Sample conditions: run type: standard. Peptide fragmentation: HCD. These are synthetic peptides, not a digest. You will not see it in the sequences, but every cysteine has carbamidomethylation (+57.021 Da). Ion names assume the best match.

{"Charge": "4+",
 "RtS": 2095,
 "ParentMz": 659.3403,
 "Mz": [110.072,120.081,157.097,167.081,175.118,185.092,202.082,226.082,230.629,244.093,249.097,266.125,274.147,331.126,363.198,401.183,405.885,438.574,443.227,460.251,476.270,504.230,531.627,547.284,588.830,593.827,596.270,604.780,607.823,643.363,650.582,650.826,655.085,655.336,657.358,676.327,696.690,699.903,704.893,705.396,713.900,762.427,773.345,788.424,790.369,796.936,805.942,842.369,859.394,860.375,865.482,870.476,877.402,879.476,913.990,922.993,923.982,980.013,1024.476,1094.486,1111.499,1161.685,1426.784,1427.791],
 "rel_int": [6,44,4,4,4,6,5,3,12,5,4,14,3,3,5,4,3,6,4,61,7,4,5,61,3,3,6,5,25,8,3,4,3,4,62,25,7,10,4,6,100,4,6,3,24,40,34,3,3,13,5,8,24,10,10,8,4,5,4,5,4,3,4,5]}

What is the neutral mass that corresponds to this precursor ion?
2633.332 Da = 4 × (m/z − 1.00728).

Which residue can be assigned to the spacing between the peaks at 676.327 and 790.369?
Delta = 114.042; match: asparagine (N) (residue mass 114.043).

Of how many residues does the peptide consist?
Peptide length = 23 residues.

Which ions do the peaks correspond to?
175.118 = y_1+ +R, 363.198 = y_3+ +TS, 460.251 = y_4+ +P, 230.629 = y_4++, 547.284 = y_5+ +S, 274.147 = y_5++, 676.327 = y_6+ +E, 790.369 = y_7+ +N, 877.402 = y_8+ +S, 1024.476 = y_9+ +F, 1111.499 = y_10+ +S, 604.780 = y_11++ +P, 266.125 = b_2+ +HQ, 504.230 = b_4+ +TH, 607.823 = b_10++, 657.358 = b_11++ +V, 438.574 = b_11+++, 1426.784 = b_12+ +L, 713.900 = b_12++, 476.270 = b_12+++, 762.427 = b_13++ +P, 805.942 = b_14++ +S, 879.476 = b_15++ +F, 922.993 = b_16++ +S, 980.013 = b_17++ +N, 696.690 = b_18+++ +E, 443.227 = y_4-NH3+, 773.345 = y_7-NH3+, 859.394 = y_8-H2O+, 860.375 = y_8-NH3+, 596.270 = y_11-NH3++, 249.097 = b_2-NH3+, 704.893 = b_12-H2O++, 796.936 = b_14-H2O++, 870.476 = b_15-H2O++, 913.990 = b_16-H2O++, 655.085 = precursor-NH3++++, 157.097 = int. PS-CO, 167.081 = int. PS-H2O, 185.092 = int. PS, 202.082 = int. SN, 226.082 = int. NE-H2O, 244.093 = int. NE, 331.126 = int. SNE, 110.072 = imm. H, 120.081 = imm. F, 655.336 = precursor-NH3++++ isotope, 705.396 = b_12-H2O++ isotope, 1427.791 = b_12+ isotope

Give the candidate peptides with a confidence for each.
1. HQTHAIQRLEVLPSFSNESPTSR: 99%

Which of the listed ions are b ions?
b2, b4, b10, b11, b12, b13, b14, b15, b16, b17 and b18.

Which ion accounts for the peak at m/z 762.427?
The peak at m/z 762.427 comes from b_13++, that is, the first 13 residues (HQTHAIQRLEVLP), charge 2+.

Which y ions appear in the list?
y1, y3, y4, y5, y6, y7, y8, y9, y10 and y11.

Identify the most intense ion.
The ion at m/z 713.900 is b_12++, corresponding to the first 12 residues (HQTHAIQRLEVL), charge 2+.